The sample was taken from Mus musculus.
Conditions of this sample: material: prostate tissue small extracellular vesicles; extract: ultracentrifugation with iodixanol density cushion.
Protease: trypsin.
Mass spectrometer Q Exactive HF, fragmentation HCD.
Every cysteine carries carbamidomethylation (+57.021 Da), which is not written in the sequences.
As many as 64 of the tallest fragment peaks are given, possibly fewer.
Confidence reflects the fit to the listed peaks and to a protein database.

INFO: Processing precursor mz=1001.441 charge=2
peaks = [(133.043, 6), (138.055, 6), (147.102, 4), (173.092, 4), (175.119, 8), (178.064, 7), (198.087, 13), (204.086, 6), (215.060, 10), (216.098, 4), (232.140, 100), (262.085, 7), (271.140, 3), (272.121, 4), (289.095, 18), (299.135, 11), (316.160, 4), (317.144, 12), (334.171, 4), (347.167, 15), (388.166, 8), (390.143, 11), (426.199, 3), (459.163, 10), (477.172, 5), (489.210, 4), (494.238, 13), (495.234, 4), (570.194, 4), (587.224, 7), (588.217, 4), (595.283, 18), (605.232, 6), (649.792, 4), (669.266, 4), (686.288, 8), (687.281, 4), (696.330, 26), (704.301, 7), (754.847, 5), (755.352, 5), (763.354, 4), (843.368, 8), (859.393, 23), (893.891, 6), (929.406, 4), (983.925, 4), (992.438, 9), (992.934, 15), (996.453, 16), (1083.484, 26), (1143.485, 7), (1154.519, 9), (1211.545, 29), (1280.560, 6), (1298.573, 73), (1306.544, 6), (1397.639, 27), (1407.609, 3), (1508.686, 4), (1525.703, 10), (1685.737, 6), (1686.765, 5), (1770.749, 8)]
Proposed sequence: GSATCQVSGASHYTTFDGR
Probability correct: 99%
Formula: C82H124N26O31S; Species: Mus musculus; Cleavage: one end was not made by the enzyme
Assigned peaks: 133.043 -> C(cam) immonium | 173.092 -> internal AT | 175.119 -> y1 | 198.087 -> b3-H2O | 216.098 -> b3 | 232.140 -> y2 | 262.085 -> internal TC | 289.095 -> internal CQ | 299.135 -> b4-H2O | 317.144 -> b4 | 347.167 -> y3 | 388.166 -> internal CQV | 390.143 -> internal TCQ | 459.163 -> b5-H2O | 477.172 -> b5 | 489.210 -> internal TCQV | 494.238 -> y4 | 587.224 -> b6-H2O | 595.283 -> y5 | 605.232 -> b6 | 649.792 -> y12(2+) | 686.288 -> b7-H2O | 687.281 -> b7-NH3 | 696.330 -> y6 | 704.301 -> b7 | 754.847 -> y14-NH3(2+) | 755.352 -> y14-NH3(2+) M+1 | 763.354 -> y14(2+) | 843.368 -> y15(2+) | 859.393 -> y7 | 893.891 -> y16(2+) | 929.406 -> y17(2+) | 992.438 -> parent-H2O(2+) | 992.934 -> parent-NH3(2+) | 996.453 -> y8 | 1083.484 -> y9 | 1143.485 -> b12 | 1154.519 -> y10 | 1211.545 -> y11 | 1280.560 -> y12-H2O | 1298.573 -> y12 | 1306.544 -> b13 | 1397.639 -> y13 | 1508.686 -> y14-NH3 | 1525.703 -> y14 | 1685.737 -> y15 | 1770.749 -> b17